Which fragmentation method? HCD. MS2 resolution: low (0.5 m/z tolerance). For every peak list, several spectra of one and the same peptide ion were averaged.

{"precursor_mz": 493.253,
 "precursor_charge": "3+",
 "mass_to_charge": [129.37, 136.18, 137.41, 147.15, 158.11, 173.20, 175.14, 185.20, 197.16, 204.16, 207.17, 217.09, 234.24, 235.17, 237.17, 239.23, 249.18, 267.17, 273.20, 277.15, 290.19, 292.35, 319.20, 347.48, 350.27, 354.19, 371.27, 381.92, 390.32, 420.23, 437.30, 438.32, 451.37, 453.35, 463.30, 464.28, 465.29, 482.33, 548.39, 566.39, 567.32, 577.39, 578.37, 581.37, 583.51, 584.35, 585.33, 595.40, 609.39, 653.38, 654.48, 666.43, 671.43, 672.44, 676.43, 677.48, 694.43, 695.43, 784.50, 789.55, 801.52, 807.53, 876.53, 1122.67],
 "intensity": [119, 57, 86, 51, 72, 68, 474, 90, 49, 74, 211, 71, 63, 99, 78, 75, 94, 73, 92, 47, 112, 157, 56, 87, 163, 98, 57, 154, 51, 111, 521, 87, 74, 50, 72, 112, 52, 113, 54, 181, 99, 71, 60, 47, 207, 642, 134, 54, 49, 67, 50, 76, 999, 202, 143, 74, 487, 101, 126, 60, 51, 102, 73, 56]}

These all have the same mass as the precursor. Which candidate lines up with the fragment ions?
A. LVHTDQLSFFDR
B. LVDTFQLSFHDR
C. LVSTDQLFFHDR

Result: A, LVHTDQLSFFDR.

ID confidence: very high, 99%
Fragment assignments: 158.11 [y1-17]; 175.14 [y1]; 185.20 [a2]; 273.20 [y2-17]; 290.19 [y2]; 350.27 [b3]; 420.23 [y3-17]; 437.30 [y3]; 438.32 [y3 13C]; 451.37 [b4]; 548.39 [b5-18]; 566.39 [b5]; 584.35 [y4]; 585.33 [y4 13C]; 653.38 [y5-18]; 671.43 [y5]; 672.44 [y5 13C]; 676.43 [b6-18]; 677.48 [b6-18 13C]; 694.43 [b6]; 695.43 [b6 13C]; 784.50 [y6]; 789.55 [b7-18]; 807.53 [b7]; 876.53 [b8-18]